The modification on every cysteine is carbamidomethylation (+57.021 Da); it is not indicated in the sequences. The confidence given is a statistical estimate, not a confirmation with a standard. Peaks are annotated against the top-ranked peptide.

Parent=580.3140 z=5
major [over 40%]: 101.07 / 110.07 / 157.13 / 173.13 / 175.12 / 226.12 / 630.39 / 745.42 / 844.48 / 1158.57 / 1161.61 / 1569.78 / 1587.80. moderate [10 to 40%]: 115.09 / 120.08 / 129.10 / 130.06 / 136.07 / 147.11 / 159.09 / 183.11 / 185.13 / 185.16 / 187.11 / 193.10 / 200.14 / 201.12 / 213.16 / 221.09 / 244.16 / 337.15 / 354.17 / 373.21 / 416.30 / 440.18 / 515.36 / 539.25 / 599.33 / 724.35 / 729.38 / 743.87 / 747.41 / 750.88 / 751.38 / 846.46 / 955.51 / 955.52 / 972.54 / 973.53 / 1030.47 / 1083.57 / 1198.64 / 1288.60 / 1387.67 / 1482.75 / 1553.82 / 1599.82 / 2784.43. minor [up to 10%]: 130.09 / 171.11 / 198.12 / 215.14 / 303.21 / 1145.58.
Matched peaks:
y6	745.42
Imm-H	110.07
y7	844.48
int PQ	226.12
y1	175.12
Imm-Q	101.07
y5	630.39
a2	173.13
int LA-CO	157.13
y4	515.36
b2	201.12
int VL-CO	185.16
y10(2+)	599.33
Imm-W	159.09
y8	972.54
y25	2784.43
y8-NH3	955.52
y3	416.30
b15	1599.82
int LA	185.13
int PQQ	354.17
y9-NH3	1083.57
b2-H2O	183.11
y6(2+)	373.21
b14-H2O	1482.75
int SSQH	440.18
b14(2+)	750.88
y3-NH3(2+)	200.14
int VL	213.16
int PQ-CO	198.12
y2	303.21
int VA	171.11
Peptide matches:
1. ISSQHVANWLAHGVVTPQQVDDVLKR (prob. 0.99)
Modifications: none; Formula: C128H205N39O38; Error: +1.0 ppm; Bonds covered: 13 of 25

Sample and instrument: The sample was digested using trypsin. Measurements were performed with Q Exactive as the instrument. Peaks come from MaxQuant's processed lists, in which most multiply charged fragments are given as 1+.